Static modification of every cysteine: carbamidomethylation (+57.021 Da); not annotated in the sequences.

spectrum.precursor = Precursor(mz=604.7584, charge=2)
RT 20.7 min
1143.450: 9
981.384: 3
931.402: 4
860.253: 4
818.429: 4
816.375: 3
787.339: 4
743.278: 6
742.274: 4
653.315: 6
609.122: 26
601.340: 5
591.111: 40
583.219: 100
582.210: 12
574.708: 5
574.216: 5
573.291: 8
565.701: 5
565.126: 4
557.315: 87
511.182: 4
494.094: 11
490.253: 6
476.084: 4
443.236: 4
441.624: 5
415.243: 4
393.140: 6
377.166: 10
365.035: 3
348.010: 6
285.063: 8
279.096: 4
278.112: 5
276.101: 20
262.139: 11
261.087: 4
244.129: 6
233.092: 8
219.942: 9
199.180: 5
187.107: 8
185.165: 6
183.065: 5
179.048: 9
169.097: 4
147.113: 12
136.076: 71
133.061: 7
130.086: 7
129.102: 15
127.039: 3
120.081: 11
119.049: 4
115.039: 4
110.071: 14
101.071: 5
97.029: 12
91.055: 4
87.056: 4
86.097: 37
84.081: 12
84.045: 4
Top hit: YNDYYIDDK
Chance of being right: 0.99
Modifications: none
Elemental formula: C55H73N11O20
Share of listed intensity explained: 30%
Cleavages seen: 7 of 8
Taxon: Plasmodium falciparum
Observed mass: 1207.502 Da
Order not fixed by the main ion series: Y1-N2
Fragment ions: 147.113 is y1; 262.139 is y2; 377.166 is y3; 490.253 is y4; 653.315 is y5; 816.375 is y6; 931.402 is y7; 278.112 is b2; 393.140 is b3; 129.102 is y1-H2O; 130.086 is y1-NH3; 244.129 is y2-H2O; 261.087 is b2-NH3; 84.081 is imm(K-NH3); 86.097 is imm(L/I); 87.056 is imm(N); 136.076 is imm(Y)

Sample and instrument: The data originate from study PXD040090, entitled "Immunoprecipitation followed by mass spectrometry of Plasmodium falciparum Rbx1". The sample comes from Plasmodium falciparum 3D7. Sample details: treatment: Myc-Trap immunoprecipitation; extract: anti-Myc immunoprecipitate eluate. Cleaved with trypsin. MS2 spectra: HCD, acquired on Q Exactive HF.